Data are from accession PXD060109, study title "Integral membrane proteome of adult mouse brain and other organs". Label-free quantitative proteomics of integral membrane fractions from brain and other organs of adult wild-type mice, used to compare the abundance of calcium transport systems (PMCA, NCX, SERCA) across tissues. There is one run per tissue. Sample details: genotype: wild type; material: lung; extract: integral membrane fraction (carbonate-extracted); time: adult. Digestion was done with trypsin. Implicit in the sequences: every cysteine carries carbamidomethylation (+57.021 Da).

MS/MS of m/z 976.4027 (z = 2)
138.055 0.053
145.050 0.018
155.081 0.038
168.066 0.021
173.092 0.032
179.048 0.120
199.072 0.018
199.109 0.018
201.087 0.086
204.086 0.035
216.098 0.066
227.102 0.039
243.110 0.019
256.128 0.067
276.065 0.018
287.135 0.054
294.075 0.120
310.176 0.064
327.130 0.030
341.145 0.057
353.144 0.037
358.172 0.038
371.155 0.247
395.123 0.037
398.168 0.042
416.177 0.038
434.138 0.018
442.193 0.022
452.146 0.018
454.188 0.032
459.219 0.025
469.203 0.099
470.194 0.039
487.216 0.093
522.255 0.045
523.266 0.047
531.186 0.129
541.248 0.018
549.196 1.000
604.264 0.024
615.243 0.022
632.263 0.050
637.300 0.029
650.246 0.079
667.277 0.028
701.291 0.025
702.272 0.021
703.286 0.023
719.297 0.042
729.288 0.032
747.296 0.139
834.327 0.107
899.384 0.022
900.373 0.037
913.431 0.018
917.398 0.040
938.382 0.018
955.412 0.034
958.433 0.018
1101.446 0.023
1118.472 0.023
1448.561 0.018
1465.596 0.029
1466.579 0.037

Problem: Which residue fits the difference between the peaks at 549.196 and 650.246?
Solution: The spacing of 101.050 matches threonine (T), whose residue mass is 101.048.

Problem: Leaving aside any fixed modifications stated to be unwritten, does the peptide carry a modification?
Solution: The answer is no.

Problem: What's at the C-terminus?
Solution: Cysteine (C).

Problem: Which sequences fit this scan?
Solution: AESQAPENQYSPTPGTDC
Confidence in the match: 99%

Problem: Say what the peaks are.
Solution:
- 179.048: y1
- 294.075: y2
- 395.123: y3
- 452.146: y4
- 549.196: y5
- 650.246: y6
- 747.296: y7
- 834.327: y8
- 1465.596: y13
- 201.087: b2
- 416.177: b4
- 487.216: b5
- 955.412: b9
- 1118.472: b10
- 276.065: y2-H2O
- 434.138: y4-H2O
- 531.186: y5-H2O
- 729.288: y7-H2O
- 1448.561: y13-NH3
- 398.168: b4-H2O
- 469.203: b5-H2O
- 938.382: b9-NH3
- 1101.446: b10-NH3
- 173.092: a2
- 459.219: a5
- 155.081: int PG
- 199.109: int PT
- 216.098: int SQ
- 227.102: int PE
- 243.110: int NQ
- 256.128: int TPG
- 287.135: int SQA
- 341.145: int PEN
- 371.155: int PGTD
- 632.263: int PENQY
- 719.297: int PENQYS

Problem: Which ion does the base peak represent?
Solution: m/z 549.196 is y5: the last 5 residues (PGTDC), charge 1+.

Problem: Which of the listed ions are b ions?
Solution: b2, b4, b5, b9 and b10.

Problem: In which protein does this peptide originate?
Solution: Complement component C1q receptor (Cd93, O89103), residues 627 to 644.